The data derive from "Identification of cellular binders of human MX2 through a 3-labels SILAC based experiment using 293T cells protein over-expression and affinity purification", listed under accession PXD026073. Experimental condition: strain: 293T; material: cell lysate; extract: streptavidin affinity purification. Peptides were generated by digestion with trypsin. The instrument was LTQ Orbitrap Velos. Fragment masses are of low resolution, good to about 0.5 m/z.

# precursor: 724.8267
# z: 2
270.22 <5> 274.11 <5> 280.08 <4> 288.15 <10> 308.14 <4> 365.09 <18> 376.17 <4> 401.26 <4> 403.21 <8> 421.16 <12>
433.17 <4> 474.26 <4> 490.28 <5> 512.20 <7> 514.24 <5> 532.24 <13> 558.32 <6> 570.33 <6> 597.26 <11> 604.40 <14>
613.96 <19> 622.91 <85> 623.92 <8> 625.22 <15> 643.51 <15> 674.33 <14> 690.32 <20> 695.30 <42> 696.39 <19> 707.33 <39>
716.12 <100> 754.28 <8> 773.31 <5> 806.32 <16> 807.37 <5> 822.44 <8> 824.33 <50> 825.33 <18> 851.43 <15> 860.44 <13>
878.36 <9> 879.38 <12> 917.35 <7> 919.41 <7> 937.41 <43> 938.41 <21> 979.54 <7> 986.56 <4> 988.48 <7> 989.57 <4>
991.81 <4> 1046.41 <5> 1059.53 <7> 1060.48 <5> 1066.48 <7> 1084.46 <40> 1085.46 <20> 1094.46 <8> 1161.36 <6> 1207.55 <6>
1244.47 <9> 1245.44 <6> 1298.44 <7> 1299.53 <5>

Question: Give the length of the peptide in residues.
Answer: Its length is 11 residues.

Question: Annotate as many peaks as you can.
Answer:
288.15	y2 +HK(+4.03)
403.21	y3 +D
532.24	y4 +E
695.30	y5 +Y
824.33	y6 +E
937.41	y7 +L
1084.46	y8 +F
1244.47	y9 +C(+57.02)
622.91	y9++
365.09	b3 +GFC(+57.02)
512.20	b4 +F
625.22	b5 +L
754.28	b6 +E
917.35	b7 +Y
1046.41	b8 +E
1161.36	b9 +D
1298.44	b10 +H
270.22	y2-H2O
514.24	y4-H2O
806.32	y6-H2O
919.41	y7-H2O
1066.48	y8-H2O
613.96	y9-H2O++
597.26	a5
716.12	precursor-H2O++
825.33	y6 iso1
938.41	y7 iso1
1085.46	y8 iso1
1245.44	y9 iso1
1299.53	b10 iso1

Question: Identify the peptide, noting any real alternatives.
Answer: GFC(+57.02)FLEYEDHK(+4.03)
Confidence: firm, 99%

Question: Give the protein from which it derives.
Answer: Heterogeneous nuclear ribonucleoprotein Q (SYNCRIP, O60506), residues 287 to 297; number of other genes with the same peptide: 1.

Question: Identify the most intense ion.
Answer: m/z 716.12 represents precursor-H2O++, namely the whole peptide after loss of water.